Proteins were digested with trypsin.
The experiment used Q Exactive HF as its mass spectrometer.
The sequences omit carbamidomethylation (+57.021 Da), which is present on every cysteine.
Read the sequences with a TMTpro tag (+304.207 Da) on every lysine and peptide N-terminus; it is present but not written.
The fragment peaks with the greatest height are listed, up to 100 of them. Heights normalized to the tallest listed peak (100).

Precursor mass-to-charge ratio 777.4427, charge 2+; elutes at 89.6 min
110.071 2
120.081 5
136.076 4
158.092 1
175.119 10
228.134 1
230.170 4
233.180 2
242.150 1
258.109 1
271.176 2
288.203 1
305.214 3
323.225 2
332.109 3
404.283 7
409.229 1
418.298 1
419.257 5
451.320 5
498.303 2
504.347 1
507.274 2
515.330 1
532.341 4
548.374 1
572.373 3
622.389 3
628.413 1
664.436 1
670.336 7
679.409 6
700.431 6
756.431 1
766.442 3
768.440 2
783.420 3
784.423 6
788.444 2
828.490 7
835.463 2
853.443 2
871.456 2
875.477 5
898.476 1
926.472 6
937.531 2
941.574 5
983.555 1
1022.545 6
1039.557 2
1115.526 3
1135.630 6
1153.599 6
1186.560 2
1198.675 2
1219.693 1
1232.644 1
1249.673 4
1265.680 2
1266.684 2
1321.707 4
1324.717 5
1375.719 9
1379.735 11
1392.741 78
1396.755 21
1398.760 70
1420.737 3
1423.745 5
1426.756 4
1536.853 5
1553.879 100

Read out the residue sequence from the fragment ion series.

The precursor, m/z 777.4427 with charge state 2+, has neutral mass 1552.871 Da.

The y ions, taken from the C-terminus, build up from water plus a proton (19.018):
y1 175.119: +156.101 = R
y2 288.203: +113.084 = L/I
y4 515.330: +227.127 = perhaps A + R, or L/I + N, or Q + V (order unknown)
y5 628.413: +113.083 = L/I
y6 788.444: +160.031 = C(+57.02)
y7 875.477: +87.033 = S
y8 1022.545: +147.068 = F
y9 1135.630: +113.085 = L/I
Step from the final y ion to the whole peptide (MH+): 418.25 = N with the terminal +304.21

b-ion series, N-terminus onward, starting at 1.007 (a proton):
b1 419.257: +418.250 = N with the terminal +304.21
b2 532.341: +113.084 = L/I
b3 679.409: +147.068 = F
b4 766.442: +87.033 = S
b5 926.472: +160.030 = C(+57.02)
b6 1039.557: +113.085 = L/I
b7 1153.599: +114.042 = N
b8 1266.684: +113.085 = L/I
Whole peptide (MH+, less water) minus the last b ion: 269.18 = perhaps L/I + R (order unknown)

Result: NLFSCINLLR, 1552.872 Da (calculated). The mass differences alone cannot distinguish L from I.

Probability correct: 0.99
Fragment ions: 120.081 imm. F, 158.092 y1-17, 175.119 y1, 271.176 y2-17, 288.203 y2, 305.214 tag ion, 419.257 b1, 498.303 y4-17, 504.347 a2, 515.330 y4, 532.341 b2, 628.413 y5, 679.409 b3, 766.442 b4, 768.440 prec-18(2+), 788.444 y6, 875.477 y7, 898.476 a5, 926.472 b5, 1022.545 y8, 1039.557 b6, 1135.630 y9, 1153.599 b7, 1266.684 b8, 1553.879 prec